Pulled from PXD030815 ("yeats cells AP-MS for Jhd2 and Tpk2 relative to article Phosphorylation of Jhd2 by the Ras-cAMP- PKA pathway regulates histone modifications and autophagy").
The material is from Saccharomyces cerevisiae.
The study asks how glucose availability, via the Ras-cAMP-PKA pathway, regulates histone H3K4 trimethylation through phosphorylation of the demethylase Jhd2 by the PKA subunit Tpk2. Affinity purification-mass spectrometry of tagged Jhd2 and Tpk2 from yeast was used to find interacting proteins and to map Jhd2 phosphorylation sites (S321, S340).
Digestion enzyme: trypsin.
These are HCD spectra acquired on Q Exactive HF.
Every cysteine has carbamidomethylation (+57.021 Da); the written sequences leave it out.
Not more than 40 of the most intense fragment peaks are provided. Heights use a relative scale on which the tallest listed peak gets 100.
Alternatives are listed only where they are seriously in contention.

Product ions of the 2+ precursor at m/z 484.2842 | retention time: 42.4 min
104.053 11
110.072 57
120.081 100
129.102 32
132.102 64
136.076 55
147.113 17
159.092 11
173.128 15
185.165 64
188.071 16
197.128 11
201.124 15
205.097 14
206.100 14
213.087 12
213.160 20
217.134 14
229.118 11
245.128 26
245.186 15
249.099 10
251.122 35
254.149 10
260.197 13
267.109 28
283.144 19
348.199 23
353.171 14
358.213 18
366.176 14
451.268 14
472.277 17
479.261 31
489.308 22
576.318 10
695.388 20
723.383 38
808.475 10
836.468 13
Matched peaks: y1 +I = 132.102, y2 +L = 245.186, y4 +PF = 489.308, b2 +LV = 213.160, b4 +EH = 479.261, b5 +P = 576.318, b6 +F = 723.383, b7 +L = 836.468, a2 = 185.165, a4 = 451.268, a6 = 695.388, a7 = 808.475, int VE-CO = 201.124, int PF-CO = 217.134, int VE = 229.118, int PF = 245.128, int EH-H2O = 249.099, int EH = 267.109, int PFL = 358.213, int VEH = 366.176, immonium H = 110.072, immonium F = 120.081
Top hit: LVEHPFLI 0.95
Error: -0.0 ppm | Intensity explained: 65% | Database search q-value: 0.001 | Protein match: cAMP-dependent protein kinase type 2 (TPK2, P06245) | Protein positions: 124-131 | Neutral mass: 966.554 Da | Termini: one end was not made by the enzyme